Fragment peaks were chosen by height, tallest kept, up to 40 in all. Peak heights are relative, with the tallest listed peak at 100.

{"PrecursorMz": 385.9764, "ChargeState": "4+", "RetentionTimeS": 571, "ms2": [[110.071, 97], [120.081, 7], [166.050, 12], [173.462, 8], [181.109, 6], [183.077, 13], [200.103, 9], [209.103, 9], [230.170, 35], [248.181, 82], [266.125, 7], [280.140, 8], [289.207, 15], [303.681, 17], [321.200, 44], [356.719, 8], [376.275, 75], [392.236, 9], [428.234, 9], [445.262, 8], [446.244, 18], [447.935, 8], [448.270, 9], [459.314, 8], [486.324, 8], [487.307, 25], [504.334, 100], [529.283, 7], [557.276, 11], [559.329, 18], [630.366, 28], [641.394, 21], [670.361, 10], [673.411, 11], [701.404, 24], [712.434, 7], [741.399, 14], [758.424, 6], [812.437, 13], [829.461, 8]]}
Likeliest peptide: [TMT6plex]-AQSELAAHQK[TMT6plex]
Estimated confidence: very high, 99%
Lower-ranked matches: none found
Modifications: a TMT 6/10/11-plex tag on the N-terminus and a TMT 6/10/11-plex tag on K10
Chemical formula: C61[13C]8H115N17[15N]2O20
Calculated mass: 1539.8775 Da
Explained intensity: 60%
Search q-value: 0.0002
Protein's organism: Homo sapiens
Measured neutral mass: 1539.876 Da
Order not shown by the fragments: A1-L5
Ion assignments: {"110.07": "H immonium", "181.11": "AH-CO internal", "209.10": "AH internal", "230.17": "cleaved tag", "266.13": "HQ internal", "280.14": "AAH internal", "321.20": "y3++", "356.72": "y4++", "376.28": "y1", "392.24": "y5++", "486.32": "y2-H2O", "487.31": "y2-NH3", "504.33": "y2", "641.39": "y3", "712.43": "y4", "741.40": "b5-NH3", "758.42": "b5", "812.44": "b6-NH3", "829.46": "b6"}

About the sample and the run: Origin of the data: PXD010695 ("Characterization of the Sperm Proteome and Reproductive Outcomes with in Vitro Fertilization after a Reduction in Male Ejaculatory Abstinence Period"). Sample: Homo sapiens. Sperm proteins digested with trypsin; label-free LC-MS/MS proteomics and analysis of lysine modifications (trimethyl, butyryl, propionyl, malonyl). The proteins were cleaved with trypsin. Tandem mass spectra were obtained on Orbitrap Fusion by means of HCD fragmentation.